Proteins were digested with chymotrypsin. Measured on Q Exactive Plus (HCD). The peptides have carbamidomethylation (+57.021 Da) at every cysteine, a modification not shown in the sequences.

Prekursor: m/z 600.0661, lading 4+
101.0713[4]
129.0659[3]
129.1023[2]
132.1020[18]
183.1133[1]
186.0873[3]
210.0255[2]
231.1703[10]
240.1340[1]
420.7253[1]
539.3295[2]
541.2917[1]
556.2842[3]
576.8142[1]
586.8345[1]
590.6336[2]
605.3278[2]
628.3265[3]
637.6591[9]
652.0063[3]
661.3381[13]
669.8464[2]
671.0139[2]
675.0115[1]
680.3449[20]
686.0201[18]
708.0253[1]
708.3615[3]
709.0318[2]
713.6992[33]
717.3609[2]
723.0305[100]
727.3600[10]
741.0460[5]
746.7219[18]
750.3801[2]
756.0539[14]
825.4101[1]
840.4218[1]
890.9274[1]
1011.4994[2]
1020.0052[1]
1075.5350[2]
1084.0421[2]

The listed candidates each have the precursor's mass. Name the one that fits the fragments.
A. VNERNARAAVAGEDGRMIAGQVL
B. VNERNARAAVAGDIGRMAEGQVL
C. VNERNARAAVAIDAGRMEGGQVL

Option A: VNERNARAAVAGEDGRMIAGQVL.

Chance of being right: 0.99
Annotation:
ion	m/z
immonium Q	101.0713
internal AG	129.0659
y1	132.1020
internal NA	186.0873
y2	231.1703
b7 2+	420.7253
b10 2+	541.2917
b16 3+	556.2842
b11 2+	576.8142
b12 2+	605.3278
b18 3+	637.6591
b19 3+	661.3381
b13 2+	669.8464
b20 3+	680.3449
b21 3+	723.0305
b14 2+	727.3600
b22 3+	756.0539
b16-NH3 2+	825.4101
b17-NH3 2+	890.9274
b20-NH3 2+	1011.4994
b20 2+	1020.0052
b21-NH3 2+	1075.5350
b21 2+	1084.0421